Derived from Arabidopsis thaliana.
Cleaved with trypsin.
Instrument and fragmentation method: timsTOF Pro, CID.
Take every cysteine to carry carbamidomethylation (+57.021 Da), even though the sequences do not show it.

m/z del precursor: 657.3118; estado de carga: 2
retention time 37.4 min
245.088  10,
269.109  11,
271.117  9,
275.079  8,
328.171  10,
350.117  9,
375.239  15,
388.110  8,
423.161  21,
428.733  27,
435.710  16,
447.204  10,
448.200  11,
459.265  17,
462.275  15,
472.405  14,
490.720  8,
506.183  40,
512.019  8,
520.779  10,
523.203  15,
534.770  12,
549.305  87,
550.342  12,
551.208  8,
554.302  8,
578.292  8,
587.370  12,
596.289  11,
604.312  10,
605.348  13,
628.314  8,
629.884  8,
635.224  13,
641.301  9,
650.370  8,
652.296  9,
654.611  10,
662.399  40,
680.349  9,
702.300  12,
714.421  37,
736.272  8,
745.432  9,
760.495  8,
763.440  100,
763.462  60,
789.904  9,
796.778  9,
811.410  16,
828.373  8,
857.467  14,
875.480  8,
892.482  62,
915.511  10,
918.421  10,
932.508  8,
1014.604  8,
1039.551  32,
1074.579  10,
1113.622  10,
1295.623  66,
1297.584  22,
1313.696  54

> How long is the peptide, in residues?
11 residues in total.

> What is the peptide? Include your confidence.
CNFETLSSSLR [high, 99%]

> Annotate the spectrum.
y3	375.239
y4	462.275
y5	549.305
y7	763.440
y8	892.482
y9	1039.551
y7-H2O	745.432
b5-NH3	635.224

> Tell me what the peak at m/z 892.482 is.
The ion at m/z 892.482 is y8, corresponding to the last 8 residues (ETLSSSLR), charge 1+.

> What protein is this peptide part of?
Probable disease resistance RPP8-like protein 4 (RPP8L4, Q9FJK8), residues 707 to 717; number of other genes with the same peptide: 75.